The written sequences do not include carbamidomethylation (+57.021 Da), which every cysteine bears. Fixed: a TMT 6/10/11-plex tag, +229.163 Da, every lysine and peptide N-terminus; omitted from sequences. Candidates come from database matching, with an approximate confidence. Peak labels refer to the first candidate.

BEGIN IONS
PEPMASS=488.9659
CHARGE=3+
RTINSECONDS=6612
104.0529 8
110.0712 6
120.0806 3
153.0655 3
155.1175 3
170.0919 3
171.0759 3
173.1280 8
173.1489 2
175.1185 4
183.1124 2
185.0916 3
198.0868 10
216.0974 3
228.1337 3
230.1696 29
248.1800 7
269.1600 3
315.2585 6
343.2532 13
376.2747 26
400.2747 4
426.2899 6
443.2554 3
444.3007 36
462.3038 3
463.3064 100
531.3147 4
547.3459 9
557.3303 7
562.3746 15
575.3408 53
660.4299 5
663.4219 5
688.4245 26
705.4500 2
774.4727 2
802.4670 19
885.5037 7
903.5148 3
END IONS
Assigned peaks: 104.05 (imm(M)), 198.09 (internal NT-H2O), 216.10 (internal NT), 228.13 (internal LN), 230.17 (whole tag), 315.26 (a1), 343.25 (b1), 376.27 (y1), 426.29 (b2-H2O), 444.30 (b2), 463.31 (y2), 547.35 (a3), 557.33 (b3-H2O), 562.37 (y3), 575.34 (b3), 660.43 (a4), 663.42 (y4), 688.42 (b4), 774.47 (a5), 802.47 (b5), 885.50 (b6-H2O), 903.51 (b6)
Peptide candidates:
  LTMLNTVSK (prob. 99%)
Molecular formula: C59[13C]8H119N13[15N]2O18S
Calculated monoisotopic mass: 1463.8787 Da
Matched intensity: 86%
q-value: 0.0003
Protein match: Endophilin-A2 (Sh3gl1, Q62419)
Protein's organism: Mus musculus
Stretches of unproven order: none

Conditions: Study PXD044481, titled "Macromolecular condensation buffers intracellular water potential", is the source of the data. Sample from Mus musculus. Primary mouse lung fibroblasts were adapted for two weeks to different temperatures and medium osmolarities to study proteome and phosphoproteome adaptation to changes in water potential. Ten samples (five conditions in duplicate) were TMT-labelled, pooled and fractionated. Experimental condition: material: primary lung fibroblasts; tmt channels: control, hypoosmotic, hyperosmotic, low temperature, high temperature (duplicates) mixed in one run. Protein cleavage by trypsin. How were the spectra acquired? On Q Exactive, using HCD.